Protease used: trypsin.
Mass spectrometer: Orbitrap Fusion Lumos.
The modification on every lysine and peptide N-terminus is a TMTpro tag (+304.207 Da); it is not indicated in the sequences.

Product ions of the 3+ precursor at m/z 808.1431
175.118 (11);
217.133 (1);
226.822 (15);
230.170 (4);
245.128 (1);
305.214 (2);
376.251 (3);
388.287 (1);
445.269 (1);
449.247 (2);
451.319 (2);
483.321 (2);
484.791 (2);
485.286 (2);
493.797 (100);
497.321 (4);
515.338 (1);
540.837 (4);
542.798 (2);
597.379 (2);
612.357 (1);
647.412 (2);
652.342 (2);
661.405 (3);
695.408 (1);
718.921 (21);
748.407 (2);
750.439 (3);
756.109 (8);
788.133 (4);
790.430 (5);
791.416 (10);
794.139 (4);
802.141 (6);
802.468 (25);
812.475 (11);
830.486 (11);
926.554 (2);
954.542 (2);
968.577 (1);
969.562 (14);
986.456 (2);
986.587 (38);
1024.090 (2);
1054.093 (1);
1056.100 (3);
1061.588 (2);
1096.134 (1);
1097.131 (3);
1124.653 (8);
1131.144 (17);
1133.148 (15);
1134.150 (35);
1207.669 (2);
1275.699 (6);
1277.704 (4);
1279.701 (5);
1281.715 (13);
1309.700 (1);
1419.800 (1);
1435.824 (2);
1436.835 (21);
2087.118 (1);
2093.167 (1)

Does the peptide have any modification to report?
Negative.

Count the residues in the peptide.
16 residues long.

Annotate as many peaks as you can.
y(1) at 175.118, int(PF-CO) at 217.133, int(PF) at 245.128, cleaved tag at 305.214, b(1) at 376.251, y(7)(2+) at 445.269, y(8)-NH3(2+) at 485.286, y(8)(2+) at 493.797, b(4)(2+) at 497.321, y(4) at 515.338, b(5)(2+) at 540.837, y(9)-NH3(2+) at 542.798, b(6)(2+) at 597.379, y(5)-NH3 at 612.357, b(7)(2+) at 661.405, b(8)(2+) at 718.921, p-H2O(3+) at 802.141, p-NH3(3+) at 802.468, b(12)(2+) at 954.542, y(8)-NH3 at 969.562, y(8) at 986.587, y(15)(2+) at 1024.090, b(15)(2+) at 1124.653, b(8)-NH3 at 1419.800, b(8) at 1436.835

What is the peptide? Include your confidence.
AKGQSLQDPFLNALRR
Certainty: high, 99%

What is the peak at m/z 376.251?
m/z 376.251 corresponds to b(1), i.e. the first residue (A), charge 1+.

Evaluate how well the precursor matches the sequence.
m/z calculated: 808.1440. Resulting error: -1.1 ppm.

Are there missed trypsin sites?
Yes, 2; the enzyme did not cut after K2 and R15.

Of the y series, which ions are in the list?
y1, y4, y7, y8 and y15.